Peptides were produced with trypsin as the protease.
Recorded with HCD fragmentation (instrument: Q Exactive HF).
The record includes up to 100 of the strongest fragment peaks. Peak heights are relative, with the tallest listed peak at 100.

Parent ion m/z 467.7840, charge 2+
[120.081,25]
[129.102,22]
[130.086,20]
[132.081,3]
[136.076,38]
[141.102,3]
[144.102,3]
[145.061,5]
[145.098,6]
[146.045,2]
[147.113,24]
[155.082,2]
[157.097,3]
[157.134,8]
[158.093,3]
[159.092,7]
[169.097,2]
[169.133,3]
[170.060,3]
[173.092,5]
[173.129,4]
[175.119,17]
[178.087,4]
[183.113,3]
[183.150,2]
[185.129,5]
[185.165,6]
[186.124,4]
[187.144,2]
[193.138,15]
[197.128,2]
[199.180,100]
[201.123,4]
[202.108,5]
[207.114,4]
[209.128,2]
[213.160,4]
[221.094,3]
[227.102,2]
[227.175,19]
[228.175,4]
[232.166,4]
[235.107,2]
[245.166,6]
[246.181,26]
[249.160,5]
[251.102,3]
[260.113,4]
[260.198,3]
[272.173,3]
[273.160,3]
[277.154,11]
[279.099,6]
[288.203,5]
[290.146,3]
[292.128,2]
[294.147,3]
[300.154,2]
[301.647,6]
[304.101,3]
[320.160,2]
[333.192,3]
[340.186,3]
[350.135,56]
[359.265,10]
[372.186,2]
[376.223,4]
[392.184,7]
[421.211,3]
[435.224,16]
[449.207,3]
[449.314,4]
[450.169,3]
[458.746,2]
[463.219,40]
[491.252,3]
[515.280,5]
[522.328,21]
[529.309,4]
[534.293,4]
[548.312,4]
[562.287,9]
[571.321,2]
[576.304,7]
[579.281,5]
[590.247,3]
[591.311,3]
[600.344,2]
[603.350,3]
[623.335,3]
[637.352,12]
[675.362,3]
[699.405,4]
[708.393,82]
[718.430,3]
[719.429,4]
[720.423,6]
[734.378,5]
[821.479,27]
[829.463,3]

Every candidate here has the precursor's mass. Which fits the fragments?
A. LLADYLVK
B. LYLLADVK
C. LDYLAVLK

A fits best. Tally of matched b and y ions: 9 for A, 4 for B and 7 for C.

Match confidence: high
Labelled peaks: 129.102 y(1)-H2O | 130.086 y(1)-NH3 | 136.076 immonium Y | 147.113 y(1) | 157.134 int LA-CO | 185.129 int LA | 185.165 int LV-CO | 199.180 a(2) | 213.160 int LV | 227.175 b(2) | 246.181 y(2) | 249.160 int YL-CO | 251.102 int DY-CO | 277.154 int YL | 279.099 int DY | 300.154 int LAD | 350.135 int ADY | 359.265 y(3) | 376.223 int YLV | 392.184 int DYL | 463.219 int LADY | 491.252 int DYLV | 522.328 y(4) | 576.304 b(5) | 637.352 y(5) | 708.393 y(6) | 821.479 y(7)